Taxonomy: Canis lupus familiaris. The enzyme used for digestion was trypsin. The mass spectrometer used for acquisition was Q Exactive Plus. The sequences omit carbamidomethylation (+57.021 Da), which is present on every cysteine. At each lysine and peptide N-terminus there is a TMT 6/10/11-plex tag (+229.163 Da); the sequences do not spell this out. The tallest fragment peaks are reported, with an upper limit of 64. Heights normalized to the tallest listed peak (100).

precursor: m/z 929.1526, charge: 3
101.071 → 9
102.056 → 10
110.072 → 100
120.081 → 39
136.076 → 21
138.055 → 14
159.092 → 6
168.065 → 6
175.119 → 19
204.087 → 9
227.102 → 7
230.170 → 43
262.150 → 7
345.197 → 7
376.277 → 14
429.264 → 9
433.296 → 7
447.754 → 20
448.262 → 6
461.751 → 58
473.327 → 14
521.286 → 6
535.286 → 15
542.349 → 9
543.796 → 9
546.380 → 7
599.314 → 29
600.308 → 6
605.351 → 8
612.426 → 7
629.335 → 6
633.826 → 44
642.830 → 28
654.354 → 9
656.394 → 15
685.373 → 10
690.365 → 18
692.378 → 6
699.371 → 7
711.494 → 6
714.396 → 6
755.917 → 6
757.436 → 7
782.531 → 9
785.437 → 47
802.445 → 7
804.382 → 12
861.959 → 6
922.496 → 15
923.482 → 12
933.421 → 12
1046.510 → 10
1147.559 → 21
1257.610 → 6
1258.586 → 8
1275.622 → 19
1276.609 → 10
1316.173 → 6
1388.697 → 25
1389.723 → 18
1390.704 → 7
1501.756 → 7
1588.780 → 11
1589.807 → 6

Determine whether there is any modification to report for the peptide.
No, none.

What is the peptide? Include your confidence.
QALNEHFQSILQTLEEQVSGER, probability 99%

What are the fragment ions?
- 101.071: Imm-Q
- 102.056: Imm-E
- 110.072: Imm-H
- 120.081: Imm-F
- 175.119: y1
- 230.170: whole tag
- 429.264: b2
- 461.751: b6++
- 535.286: b7++
- 542.349: b3
- 599.314: b8++
- 633.826: b9-H2O++
- 642.830: b9++
- 656.394: b4
- 690.365: b10-H2O++
- 699.371: b10++
- 755.917: b11++
- 757.436: a5
- 785.437: b5
- 804.382: y7
- 861.959: b13-NH3++
- 922.496: b6
- 923.482: p-NH3+++
- 933.421: y8
- 1046.510: y9
- 1147.559: y10
- 1257.610: y11-H2O
- 1258.586: y11-NH3
- 1275.622: y11
- 1388.697: y12